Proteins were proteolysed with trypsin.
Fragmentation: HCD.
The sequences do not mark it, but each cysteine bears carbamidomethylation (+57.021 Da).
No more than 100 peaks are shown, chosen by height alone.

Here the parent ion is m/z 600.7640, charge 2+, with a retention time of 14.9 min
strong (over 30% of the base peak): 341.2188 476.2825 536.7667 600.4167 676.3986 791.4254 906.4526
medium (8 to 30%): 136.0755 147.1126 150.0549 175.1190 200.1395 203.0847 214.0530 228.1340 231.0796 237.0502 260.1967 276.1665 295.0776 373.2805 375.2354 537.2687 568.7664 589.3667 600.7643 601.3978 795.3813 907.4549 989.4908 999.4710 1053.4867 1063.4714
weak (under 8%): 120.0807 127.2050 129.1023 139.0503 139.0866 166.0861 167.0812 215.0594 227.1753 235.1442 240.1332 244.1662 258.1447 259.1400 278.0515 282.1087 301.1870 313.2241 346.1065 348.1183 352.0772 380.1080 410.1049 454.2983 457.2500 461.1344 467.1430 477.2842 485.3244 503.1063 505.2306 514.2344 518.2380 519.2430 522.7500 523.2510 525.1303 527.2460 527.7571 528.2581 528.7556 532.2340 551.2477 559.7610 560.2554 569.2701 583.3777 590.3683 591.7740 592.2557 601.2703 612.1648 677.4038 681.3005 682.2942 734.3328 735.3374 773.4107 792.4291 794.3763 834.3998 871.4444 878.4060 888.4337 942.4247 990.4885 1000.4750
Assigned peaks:
- y1+, 175.12
- b2-CH4SO+, 231.08
- y2-NH3+, 259.14
- y2+, 276.17
- b2+, 295.08
- b3-CH4SO+, 346.11
- y3+, 375.24
- b3+, 410.10
- b4-CH4SO+, 461.13
- y4+, 476.28
- y4+ 13C, 477.28
- y9-H2O++, 518.24
- b4+, 525.13
- y9++, 527.25
- prec-CH4SO++, 568.77
- prec-CH4SO++ 13C, 569.27
- y5+, 589.37
- y5+ 13C, 590.37
- prec-NH3++, 592.26
- prec++, 600.76
- prec++ 13C, 601.27
- b5+, 612.16
- y6+, 676.40
- y6+ 13C, 677.40
- y7-H2O+, 773.41
- y7+, 791.43
- y7+ 13C, 792.43
- y8-H2O+, 888.43
- y8+, 906.45
- y8+ 13C, 907.45
- y9-CH4SO+, 989.49
- y9-CH4SO+ 13C, 990.49
- y9+, 1053.49
Suggested sequence: M(+15.99)M(+15.99)DDSLTVTR
Confidence: 0.99
Molecular formula: C46H81N13O20S2
Bonds covered: 9 of 9
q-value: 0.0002
Precursor neutral mass: 1199.513 Da
Order taken from the database: none